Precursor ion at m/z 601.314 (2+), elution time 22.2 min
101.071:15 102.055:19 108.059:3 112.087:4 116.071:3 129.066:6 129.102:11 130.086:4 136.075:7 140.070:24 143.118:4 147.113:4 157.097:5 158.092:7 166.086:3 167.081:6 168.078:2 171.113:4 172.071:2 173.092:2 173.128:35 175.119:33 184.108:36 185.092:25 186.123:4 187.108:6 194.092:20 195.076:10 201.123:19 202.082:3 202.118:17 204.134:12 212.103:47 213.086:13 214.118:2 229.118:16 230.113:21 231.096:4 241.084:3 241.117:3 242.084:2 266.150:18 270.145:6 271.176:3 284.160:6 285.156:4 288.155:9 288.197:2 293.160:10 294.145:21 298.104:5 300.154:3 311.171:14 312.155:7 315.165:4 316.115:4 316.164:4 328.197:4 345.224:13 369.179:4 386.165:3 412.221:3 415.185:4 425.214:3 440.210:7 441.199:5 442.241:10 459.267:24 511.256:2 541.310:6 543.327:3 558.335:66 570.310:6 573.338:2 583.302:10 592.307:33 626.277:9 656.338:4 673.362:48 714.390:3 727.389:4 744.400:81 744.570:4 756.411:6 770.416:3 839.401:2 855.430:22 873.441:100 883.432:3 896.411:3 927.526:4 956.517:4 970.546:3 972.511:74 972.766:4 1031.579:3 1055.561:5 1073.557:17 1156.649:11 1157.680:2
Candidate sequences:
1. QTVEADVNGLR 99%
Modifications: none | Formula: C49H84N16O19 | Theoretical neutral mass: 1200.6099 Da | Intensity explained: 69% | Bonds covered: 9 of 10 | Measured neutral mass: 1200.613 Da | Order taken from the database: G9-L10
Peak identities:
a1 101.07
immonium E 102.06
immonium R-NH3 112.09
int GL-CO 143.12
y1-NH3 158.09
int GL 171.11
int NG 172.07
int TV-CO 173.13
y1 175.12
int VN-CO 186.12
int TV 201.12
a2 202.12
b2-H2O 212.10
b2-NH3 213.09
int VN 214.12
int VE 229.12
b2 230.11
y2-NH3 271.18
int NGL 285.16
int EAD-H2O 298.10
int VEA 300.15
b3-H2O 311.17
b3-NH3 312.16
int EAD 316.12
y3-NH3 328.20
y3 345.22
int DVNG 386.17
int VEAD 415.19
b4-H2O 440.21
b4-NH3 441.20
y4-NH3 442.24
y4 459.27
b5-H2O 511.26
y5-NH3 541.31
y5 558.34
parent-H2O 2+ 592.31
b6-H2O 626.28
y6-NH3 656.34
y6 673.36
y7 744.40
y8-H2O 855.43
y8 873.44
b9-H2O 896.41
y9 972.51
y10 1073.56

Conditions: Species listed for the study: Vibrio anguillarum and Elsinorevirus NO16. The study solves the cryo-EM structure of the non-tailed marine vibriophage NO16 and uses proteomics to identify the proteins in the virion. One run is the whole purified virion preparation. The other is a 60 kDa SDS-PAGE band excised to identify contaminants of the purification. Protease used: trypsin. Acquisition details: instrument Orbitrap Exploris 240, fragmentation HCD.